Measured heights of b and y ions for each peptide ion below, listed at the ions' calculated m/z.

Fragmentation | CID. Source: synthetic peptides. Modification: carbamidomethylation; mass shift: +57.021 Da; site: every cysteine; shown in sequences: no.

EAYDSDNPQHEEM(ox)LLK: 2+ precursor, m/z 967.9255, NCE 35
m_z: 364.1503; ab: 1; id: b3,
m_z: 373.2809; ab: 5; id: y3,
m_z: 479.1772; ab: 5; id: b4,
m_z: 520.3163; ab: 11; id: y4,
m_z: 522.2631; ab: 1; id: y8++,
m_z: 566.2093; ab: 3; id: b5,
m_z: 570.7896; ab: 8; id: y9++,
m_z: 579.2283; ab: 1; id: b10++,
m_z: 627.8110; ab: 34; id: y10++,
m_z: 643.7496; ab: 1; id: b11++,
m_z: 649.3589; ab: 15; id: y5,
m_z: 681.2362; ab: 17; id: b6,
m_z: 685.3245; ab: 5; id: y11++,
m_z: 708.2709; ab: 3; id: b12++,
m_z: 728.8405; ab: 90; id: y12++,
m_z: 778.4015; ab: 40; id: y6,
m_z: 781.7886; ab: 21; id: b13++,
m_z: 786.3539; ab: 25; id: y13++,
m_z: 795.2792; ab: 13; id: b7,
m_z: 838.3307; ab: 17; id: b14++,
m_z: 867.8856; ab: 33; id: y14++,
m_z: 892.3319; ab: 6; id: b8,
m_z: 894.8727; ab: 9; id: b15++,
m_z: 903.4042; ab: 18; id: y15++,
m_z: 915.4604; ab: 38; id: y7,
m_z: 1020.3905; ab: 6; id: b9,
m_z: 1043.5190; ab: 5; id: y8,
m_z: 1140.5718; ab: 100; id: y9,
m_z: 1157.4495; ab: 17; id: b10,
m_z: 1254.6147; ab: 49; id: y10,
m_z: 1286.4919; ab: 16; id: b11,
m_z: 1369.6416; ab: 9; id: y11,
m_z: 1415.5345; ab: 18; id: b12,
m_z: 1456.6737; ab: 11; id: y12,
m_z: 1562.5699; ab: 7; id: b13,
m_z: 1571.7006; ab: 4; id: y13,
m_z: 1675.6541; ab: 10; id: b14,
m_z: 1734.7639; ab: 1; id: y14,
m_z: 1788.7382; ab: 13; id: b15

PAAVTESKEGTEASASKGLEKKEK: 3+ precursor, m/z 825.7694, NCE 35
m_z: 240.1343; ab: 4; id: b3,
m_z: 276.1554; ab: 1; id: y2,
m_z: 339.2027; ab: 7; id: b4,
m_z: 404.2504; ab: 7; id: y3,
m_z: 440.2504; ab: 2; id: b5,
m_z: 457.2349; ab: 1; id: b9++,
m_z: 480.2979; ab: 2; id: y8++,
m_z: 523.8138; ab: 2; id: y9++,
m_z: 532.3453; ab: 8; id: y4,
m_z: 536.2695; ab: 1; id: b11++,
m_z: 559.3324; ab: 3; id: y10++,
m_z: 569.2930; ab: 6; id: b6,
m_z: 600.7908; ab: 1; id: b12++,
m_z: 602.8484; ab: 1; id: y11++,
m_z: 636.3093; ab: 3; id: b13++,
m_z: 638.3670; ab: 12; id: y12++,
m_z: 656.3250; ab: 4; id: b7,
m_z: 661.3879; ab: 3; id: y5,
m_z: 715.3439; ab: 3; id: b15++,
m_z: 753.4121; ab: 3; id: y14++,
m_z: 774.4720; ab: 5; id: y6,
m_z: 781.9229; ab: 11; id: y15++,
m_z: 784.4199; ab: 8; id: b8,
m_z: 831.4935; ab: 9; id: y7,
m_z: 846.4442; ab: 19; id: y16++,
m_z: 851.4182; ab: 2; id: b18++,
m_z: 907.9601; ab: 4; id: b19++,
m_z: 910.4916; ab: 12; id: y17++,
m_z: 913.4625; ab: 6; id: b9,
m_z: 954.0076; ab: 37; id: y18++,
m_z: 959.5884; ab: 4; id: y8,
m_z: 970.4840; ab: 1; id: b10,
m_z: 972.4814; ab: 23; id: b20++,
m_z: 1018.5289; ab: 31; id: y19++,
m_z: 1036.5289; ab: 24; id: b21++,
m_z: 1046.6205; ab: 11; id: y9,
m_z: 1069.0527; ab: 100; id: y20++,
m_z: 1071.5317; ab: 3; id: b11,
m_z: 1100.5764; ab: 31; id: b22++,
m_z: 1117.6576; ab: 3; id: y10,
m_z: 1118.5870; ab: 26; id: y21++,
m_z: 1154.1056; ab: 26; id: y22++,
m_z: 1165.0978; ab: 13; id: b23++,
m_z: 1189.6241; ab: 8; id: y23++,
m_z: 1200.5742; ab: 6; id: b12,
m_z: 1204.6896; ab: 4; id: y11,
m_z: 1271.6113; ab: 3; id: b13,
m_z: 1275.7267; ab: 3; id: y12,
m_z: 1358.6434; ab: 2; id: b14,
m_z: 1404.7693; ab: 1; id: y13,
m_z: 1429.6805; ab: 2; id: b15,
m_z: 1505.8170; ab: 1; id: y14,
m_z: 1516.7125; ab: 2; id: b16,
m_z: 1562.8384; ab: 1; id: y15,
m_z: 1691.8810; ab: 1; id: y16

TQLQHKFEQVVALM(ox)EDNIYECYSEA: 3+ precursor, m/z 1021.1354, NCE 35
m_z: 306.1296; ab: 2; id: y3,
m_z: 343.1976; ab: 2; id: b3,
m_z: 368.7086; ab: 1; id: b6++,
m_z: 442.2429; ab: 3; id: b7++,
m_z: 469.1929; ab: 2; id: y4,
m_z: 471.2562; ab: 5; id: b4,
m_z: 570.7935; ab: 6; id: b9++,
m_z: 608.3151; ab: 4; id: b5,
m_z: 620.3276; ab: 39; id: b10++,
m_z: 629.2236; ab: 9; id: y5,
m_z: 669.8619; ab: 100; id: b11++,
m_z: 705.3804; ab: 55; id: b12++,
m_z: 736.4100; ab: 6; id: b6,
m_z: 758.2662; ab: 8; id: y6,
m_z: 761.9225; ab: 84; id: b13++,
m_z: 835.4402; ab: 41; id: b14++,
m_z: 883.4785; ab: 8; id: b7,
m_z: 899.9614; ab: 21; id: b15++,
m_z: 921.3295; ab: 29; id: y7,
m_z: 957.4749; ab: 23; id: b16++,
m_z: 1012.5211; ab: 21; id: b8,
m_z: 1014.4964; ab: 1; id: b17++,
m_z: 1034.4136; ab: 4; id: y8,
m_z: 1140.5796; ab: 3; id: b9,
m_z: 1148.4564; ab: 5; id: y9,
m_z: 1227.5457; ab: 5; id: y20++,
m_z: 1239.6481; ab: 2; id: b10,
m_z: 1263.4834; ab: 7; id: y10,
m_z: 1296.0751; ab: 6; id: y21++,
m_z: 1297.1067; ab: 7; id: b21++,
m_z: 1338.7164; ab: 5; id: b11,
m_z: 1360.1044; ab: 1; id: y22++,
m_z: 1392.5260; ab: 15; id: y11,
m_z: 1409.7535; ab: 4; id: b12,
m_z: 1416.6464; ab: 4; id: y23++,
m_z: 1522.8376; ab: 5; id: b13,
m_z: 1539.5614; ab: 24; id: y12,
m_z: 1652.6455; ab: 16; id: y13,
m_z: 1669.8730; ab: 1; id: b14,
m_z: 1723.6826; ab: 16; id: y14,
m_z: 1798.9156; ab: 1; id: b15,
m_z: 1822.7510; ab: 5; id: y15,
m_z: 1921.8195; ab: 1; id: y16

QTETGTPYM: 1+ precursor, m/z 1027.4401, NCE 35
m_z: 313.1216; ab: 4; id: y2,
m_z: 359.1561; ab: 2; id: b3,
m_z: 410.1744; ab: 100; id: y3,
m_z: 460.2038; ab: 5; id: b4,
m_z: 511.2221; ab: 14; id: y4,
m_z: 517.2253; ab: 3; id: b5,
m_z: 568.2435; ab: 6; id: y5,
m_z: 618.2729; ab: 89; id: b6,
m_z: 669.2913; ab: 33; id: y6,
m_z: 715.3257; ab: 4; id: b7,
m_z: 798.3339; ab: 22; id: y7,
m_z: 878.3890; ab: 54; id: b8,
m_z: 899.3815; ab: 4; id: y8

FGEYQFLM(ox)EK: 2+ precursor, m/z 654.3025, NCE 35
m_z: 205.0972; ab: 13; id: b2,
m_z: 276.1554; ab: 9; id: y2,
m_z: 334.1397; ab: 32; id: b3,
m_z: 342.1753; ab: 1; id: y5++,
m_z: 406.2046; ab: 2; id: y6++,
m_z: 423.1908; ab: 56; id: y3,
m_z: 487.7362; ab: 6; id: y7++,
m_z: 497.2031; ab: 23; id: b4,
m_z: 536.2748; ab: 53; id: y4,
m_z: 552.2575; ab: 5; id: y8++,
m_z: 580.7682; ab: 7; id: y9++,
m_z: 625.2617; ab: 26; id: b5,
m_z: 683.3433; ab: 100; id: y5,
m_z: 772.3301; ab: 13; id: b6,
m_z: 811.4019; ab: 71; id: y6,
m_z: 885.4141; ab: 21; id: b7,
m_z: 974.4652; ab: 73; id: y7,
m_z: 1032.4496; ab: 10; id: b8,
m_z: 1103.5078; ab: 15; id: y8,
m_z: 1160.5293; ab: 15; id: y9,
m_z: 1161.4921; ab: 16; id: b9

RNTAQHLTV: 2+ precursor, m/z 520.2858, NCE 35
m_z: 219.1339; ab: 4; id: y2,
m_z: 222.1217; ab: 1; id: b4++,
m_z: 235.1421; ab: 1; id: y4++,
m_z: 271.1513; ab: 1; id: b2,
m_z: 286.1510; ab: 1; id: b5++,
m_z: 299.1714; ab: 1; id: y5++,
m_z: 332.2180; ab: 4; id: y3,
m_z: 334.6899; ab: 1; id: y6++,
m_z: 354.6805; ab: 72; id: b6++,
m_z: 372.1990; ab: 1; id: b3,
m_z: 385.2138; ab: 1; id: y7++,
m_z: 411.2225; ab: 100; id: b7++,
m_z: 442.2352; ab: 1; id: y8++,
m_z: 443.2361; ab: 2; id: b4,
m_z: 461.7463; ab: 97; id: b8++,
m_z: 469.2769; ab: 6; id: y4,
m_z: 571.2947; ab: 18; id: b5,
m_z: 597.3355; ab: 1; id: y5,
m_z: 668.3726; ab: 1; id: y6,
m_z: 708.3536; ab: 24; id: b6,
m_z: 769.4203; ab: 1; id: y7,
m_z: 821.4377; ab: 10; id: b7,
m_z: 883.4632; ab: 1; id: y8,
m_z: 922.4854; ab: 1; id: b8

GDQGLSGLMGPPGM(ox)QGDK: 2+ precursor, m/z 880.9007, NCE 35
m_z: 262.1397; ab: 1; id: y2,
m_z: 301.1143; ab: 3; id: b3,
m_z: 319.1612; ab: 4; id: y3,
m_z: 358.1357; ab: 2; id: b4,
m_z: 447.2198; ab: 3; id: y4,
m_z: 471.2198; ab: 5; id: b5,
m_z: 517.2257; ab: 5; id: y10++,
m_z: 558.2518; ab: 8; id: b6,
m_z: 594.2552; ab: 4; id: y5,
m_z: 602.2784; ab: 5; id: y12++,
m_z: 615.2733; ab: 10; id: b7,
m_z: 645.7945; ab: 8; id: y13++,
m_z: 651.2767; ab: 7; id: y6,
m_z: 702.3365; ab: 7; id: y14++,
m_z: 728.3574; ab: 16; id: b8,
m_z: 730.8472; ab: 13; id: y15++,
m_z: 748.3294; ab: 20; id: y7,
m_z: 794.8765; ab: 10; id: y16++,
m_z: 845.3822; ab: 91; id: y8,
m_z: 852.3900; ab: 27; id: y17++,
m_z: 859.3978; ab: 73; id: b9,
m_z: 902.4036; ab: 100; id: y9,
m_z: 916.4193; ab: 34; id: b10,
m_z: 1013.4720; ab: 6; id: b11,
m_z: 1033.4441; ab: 45; id: y10,
m_z: 1110.5248; ab: 4; id: b12,
m_z: 1146.5282; ab: 5; id: y11,
m_z: 1167.5463; ab: 2; id: b13,
m_z: 1203.5497; ab: 21; id: y12,
m_z: 1290.5817; ab: 30; id: y13,
m_z: 1314.5817; ab: 5; id: b14,
m_z: 1403.6658; ab: 2; id: y14,
m_z: 1442.6403; ab: 5; id: b15,
m_z: 1460.6873; ab: 2; id: y15,
m_z: 1499.6617; ab: 4; id: b16,
m_z: 1614.6887; ab: 4; id: b17

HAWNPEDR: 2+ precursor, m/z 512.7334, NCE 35
m_z: 175.1190; ab: 11; id: y1,
m_z: 209.1033; ab: 51; id: b2,
m_z: 255.1164; ab: 1; id: b4++,
m_z: 290.1459; ab: 24; id: y2,
m_z: 315.6457; ab: 1; id: y5++,
m_z: 368.1641; ab: 1; id: b6++,
m_z: 395.1826; ab: 10; id: b3,
m_z: 408.6854; ab: 1; id: y6++,
m_z: 419.1885; ab: 1; id: y3,
m_z: 425.6776; ab: 1; id: b7++,
m_z: 444.2039; ab: 1; id: y7++,
m_z: 516.2413; ab: 7; id: y4,
m_z: 606.2783; ab: 1; id: b5,
m_z: 630.2842; ab: 31; id: y5,
m_z: 735.3209; ab: 15; id: b6,
m_z: 816.3635; ab: 100; id: y6,
m_z: 850.3478; ab: 10; id: b7,
m_z: 887.4006; ab: 33; id: y7

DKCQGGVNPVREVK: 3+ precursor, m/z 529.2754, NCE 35
m_z: 188.1155; ab: 1; id: y3++,
m_z: 244.1292; ab: 4; id: b2,
m_z: 246.1812; ab: 18; id: y2,
m_z: 266.1661; ab: 1; id: y4++,
m_z: 266.6129; ab: 1; id: b4++,
m_z: 295.1236; ab: 2; id: b5++,
m_z: 323.6343; ab: 1; id: b6++,
m_z: 364.2267; ab: 11; id: y6++,
m_z: 373.1685; ab: 1; id: b7++,
m_z: 375.2238; ab: 1; id: y3,
m_z: 404.1598; ab: 5; id: b3,
m_z: 421.2481; ab: 10; id: y7++,
m_z: 430.1900; ab: 1; id: b8++,
m_z: 470.7823; ab: 1; id: y8++,
m_z: 478.7164; ab: 1; id: b9++,
m_z: 499.2931; ab: 3; id: y9++,
m_z: 527.8038; ab: 1; id: y10++,
m_z: 528.2505; ab: 1; id: b10++,
m_z: 531.3250; ab: 1; id: y4,
m_z: 532.2184; ab: 1; id: b4,
m_z: 589.2399; ab: 1; id: b5,
m_z: 591.8331; ab: 18; id: y11++,
m_z: 606.3011; ab: 3; id: b11++,
m_z: 630.3933; ab: 3; id: y5,
m_z: 646.2614; ab: 3; id: b6,
m_z: 670.8224; ab: 58; id: b12++,
m_z: 671.8484; ab: 100; id: y12++,
m_z: 720.3566; ab: 10; id: b13++,
m_z: 727.4461; ab: 17; id: y6,
m_z: 735.8959; ab: 1; id: y13++,
m_z: 745.3298; ab: 6; id: b7,
m_z: 841.4890; ab: 4; id: y7,
m_z: 859.3727; ab: 3; id: b8,
m_z: 940.5574; ab: 1; id: y8,
m_z: 956.4254; ab: 1; id: b9,
m_z: 997.5789; ab: 1; id: y9,
m_z: 1054.6003; ab: 1; id: y10,
m_z: 1055.4939; ab: 1; id: b10,
m_z: 1182.6589; ab: 1; id: y11

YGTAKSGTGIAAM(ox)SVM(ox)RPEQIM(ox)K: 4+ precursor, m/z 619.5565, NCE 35
m_z: 204.1198; ab: 1; id: y3++,
m_z: 221.0921; ab: 2; id: b2,
m_z: 261.1396; ab: 1; id: b5++,
m_z: 268.1490; ab: 1; id: y4++,
m_z: 294.1482; ab: 1; id: y2,
m_z: 306.5006; ab: 1; id: y7+++,
m_z: 322.1397; ab: 1; id: b3,
m_z: 333.1663; ab: 1; id: b7++,
m_z: 381.1967; ab: 1; id: y6++,
m_z: 383.6901; ab: 1; id: b8++,
m_z: 393.1768; ab: 1; id: b4,
m_z: 407.2323; ab: 1; id: y3,
m_z: 412.2009; ab: 2; id: b9++,
m_z: 417.5459; ab: 1; id: y10+++,
m_z: 459.2473; ab: 1; id: y7++,
m_z: 466.5577; ab: 9; id: y11+++,
m_z: 468.7429; ab: 11; id: b10++,
m_z: 490.2368; ab: 22; id: y12+++,
m_z: 504.2614; ab: 8; id: b11++,
m_z: 513.9158; ab: 49; id: y13+++,
m_z: 521.2719; ab: 4; id: b5,
m_z: 532.7650; ab: 9; id: y8++,
m_z: 535.2908; ab: 1; id: y4,
m_z: 539.7800; ab: 7; id: b12++,
m_z: 551.6105; ab: 6; id: y14+++,
m_z: 570.6176; ab: 6; id: y15+++,
m_z: 572.2799; ab: 2; id: b17+++,
m_z: 582.2992; ab: 12; id: y9++,
m_z: 604.3002; ab: 17; id: y16+++,
m_z: 608.3038; ab: 3; id: b6,
m_z: 613.2977; ab: 1; id: b13++,
m_z: 623.3073; ab: 1; id: y17+++,
m_z: 625.8152; ab: 7; id: y10++,
m_z: 647.6450; ab: 3; id: b19+++,
m_z: 652.3180; ab: 1; id: y18+++,
m_z: 656.8137; ab: 2; id: b14++,
m_z: 665.3253; ab: 1; id: b7,
m_z: 690.3312; ab: 3; id: b20+++,
m_z: 695.0164; ab: 4; id: y19+++,
m_z: 699.3329; ab: 48; id: y11++,
m_z: 706.3480; ab: 3; id: b15++,
m_z: 718.6954; ab: 7; id: y20+++,
m_z: 734.8515; ab: 73; id: y12++,
m_z: 752.3779; ab: 26; id: y21+++,
m_z: 761.3862; ab: 5; id: y6,
m_z: 766.3730; ab: 4; id: b8,
m_z: 770.3701; ab: 100; id: y13++,
m_z: 771.3851; ab: 52; id: y22+++,
m_z: 777.0377; ab: 1; id: b22+++,
m_z: 779.8657; ab: 1; id: b16++,
m_z: 823.3945; ab: 12; id: b9,
m_z: 826.9120; ab: 4; id: y14++,
m_z: 855.4228; ab: 5; id: y15++,
m_z: 906.4426; ab: 1; id: b18++,
m_z: 934.4573; ab: 1; id: y17++,
m_z: 936.4785; ab: 12; id: b10,
m_z: 977.9734; ab: 1; id: y18++,
m_z: 1007.5156; ab: 4; id: b11,
m_z: 1034.9932; ab: 1; id: b20++,
m_z: 1064.5227; ab: 1; id: y8,
m_z: 1078.5527; ab: 1; id: b12,
m_z: 1091.5352; ab: 1; id: b21++

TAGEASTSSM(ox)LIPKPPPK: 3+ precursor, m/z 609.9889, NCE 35
m_z: 173.0921; ab: 1; id: b2,
m_z: 230.1135; ab: 2; id: b3,
m_z: 244.1656; ab: 1; id: y2,
m_z: 332.2130; ab: 2; id: y6++,
m_z: 341.2183; ab: 2; id: y3,
m_z: 359.1561; ab: 7; id: b4,
m_z: 388.7551; ab: 3; id: y7++,
m_z: 430.1932; ab: 3; id: b5,
m_z: 438.2711; ab: 3; id: y4,
m_z: 445.2971; ab: 3; id: y8++,
m_z: 517.2253; ab: 4; id: b6,
m_z: 562.3308; ab: 4; id: y10++,
m_z: 566.3661; ab: 3; id: y5,
m_z: 618.2729; ab: 1; id: b7,
m_z: 656.3707; ab: 7; id: y12++,
m_z: 663.4188; ab: 10; id: y6,
m_z: 695.8478; ab: 1; id: b14++,
m_z: 699.8867; ab: 25; id: y13++,
m_z: 705.3050; ab: 2; id: b8,
m_z: 735.4053; ab: 37; id: y14++,
m_z: 744.3741; ab: 1; id: b15++,
m_z: 776.5029; ab: 2; id: y7,
m_z: 792.3370; ab: 2; id: b9,
m_z: 792.9005; ab: 81; id: b16++,
m_z: 799.9266; ab: 7; id: y15++,
m_z: 828.4373; ab: 100; id: y16++,
m_z: 841.4269; ab: 1; id: b17++,
m_z: 863.9558; ab: 2; id: y17++,
m_z: 889.5870; ab: 1; id: y8,
m_z: 939.3724; ab: 1; id: b10,
m_z: 1036.6223; ab: 1; id: y9,
m_z: 1052.4564; ab: 1; id: b11,
m_z: 1123.6544; ab: 1; id: y10,
m_z: 1165.5405; ab: 1; id: b12,
m_z: 1210.6864; ab: 1; id: y11,
m_z: 1262.5933; ab: 1; id: b13,
m_z: 1311.7341; ab: 1; id: y12